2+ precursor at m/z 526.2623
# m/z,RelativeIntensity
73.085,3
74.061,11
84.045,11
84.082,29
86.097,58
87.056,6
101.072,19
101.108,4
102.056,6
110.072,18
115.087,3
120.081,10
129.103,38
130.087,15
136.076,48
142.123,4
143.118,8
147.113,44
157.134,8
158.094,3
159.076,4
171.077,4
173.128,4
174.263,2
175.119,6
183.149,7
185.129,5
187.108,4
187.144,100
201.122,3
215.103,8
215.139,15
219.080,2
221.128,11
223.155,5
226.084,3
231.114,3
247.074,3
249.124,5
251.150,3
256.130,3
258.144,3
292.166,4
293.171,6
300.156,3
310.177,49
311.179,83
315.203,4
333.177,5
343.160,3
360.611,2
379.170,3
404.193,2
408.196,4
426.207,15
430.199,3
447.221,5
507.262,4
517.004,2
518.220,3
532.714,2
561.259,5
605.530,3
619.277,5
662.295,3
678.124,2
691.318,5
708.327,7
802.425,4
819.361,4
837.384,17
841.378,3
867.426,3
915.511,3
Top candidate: TIEFNNGEK
Certainty: 90%
Molecular formula: C45H70N12O17
Monoisotopic mass: 1050.4982 Da
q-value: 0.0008
Measured neutral mass: 1050.510 Da
Assignments: 147.11 [y1] | 333.18 [y3] | 447.22 [y4] | 561.26 [y5] | 708.33 [y6] | 837.38 [y7] | 215.14 [b2] | 129.10 [y1-H2O] | 130.09 [y1-NH3] | 258.14 [y2-H2O] | 430.20 [y4-NH3] | 819.36 [y7-H2O] | 74.06 [a1] | 187.14 [a2] | 84.05 [imm. E-H2O] | 84.08 [imm. K-NH3] | 86.10 [imm. L/I] | 87.06 [imm. N] | 101.11 [imm. K] | 102.06 [imm. E] | 120.08 [imm. F]

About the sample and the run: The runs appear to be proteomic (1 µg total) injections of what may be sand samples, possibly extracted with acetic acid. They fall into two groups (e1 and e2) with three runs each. Digestion protease: trypsin. These are HCD spectra.